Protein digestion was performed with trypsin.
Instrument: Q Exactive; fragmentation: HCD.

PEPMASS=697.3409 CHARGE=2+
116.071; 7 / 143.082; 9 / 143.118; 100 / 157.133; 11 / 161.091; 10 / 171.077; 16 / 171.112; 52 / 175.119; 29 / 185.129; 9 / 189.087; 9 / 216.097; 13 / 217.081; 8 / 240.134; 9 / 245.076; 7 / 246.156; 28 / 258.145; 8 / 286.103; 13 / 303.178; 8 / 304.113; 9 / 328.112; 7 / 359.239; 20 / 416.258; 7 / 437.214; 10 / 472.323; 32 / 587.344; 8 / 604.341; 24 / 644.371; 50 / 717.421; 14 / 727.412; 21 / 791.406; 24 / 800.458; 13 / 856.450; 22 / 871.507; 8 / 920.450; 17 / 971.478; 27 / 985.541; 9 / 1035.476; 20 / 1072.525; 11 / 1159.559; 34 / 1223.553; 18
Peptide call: AVSTDEM[Oxidation]GDIIAR (90%)
Formula: C56H96N16O23S; Theoretical neutral mass: 1392.6555 Da; Error: +8.4 ppm
Fragment annotation: 175.12 -> y1, 246.16 -> y2, 359.24 -> y3, 472.32 -> y4, 644.37 -> y6, 791.41 -> y7, 920.45 -> y8, 1035.48 -> y9, 1223.55 -> y11, 171.11 -> b2, 258.15 -> b3, 727.41 -> y7-CH4SO, 856.45 -> y8-CH4SO, 971.48 -> y9-CH4SO, 1072.53 -> y10-CH4SO, 1159.56 -> y11-CH4SO, 240.13 -> b3-H2O, 143.12 -> a2, 157.13 -> internal-IA-CO, 161.09 -> internal-ST-CO, 171.08 -> internal-ST-H2O, 185.13 -> internal-IA, 189.09 -> internal-ST, 217.08 -> internal-TD, 245.08 -> internal-DE, 286.10 -> internal-STD-H2O, 304.11 -> internal-STD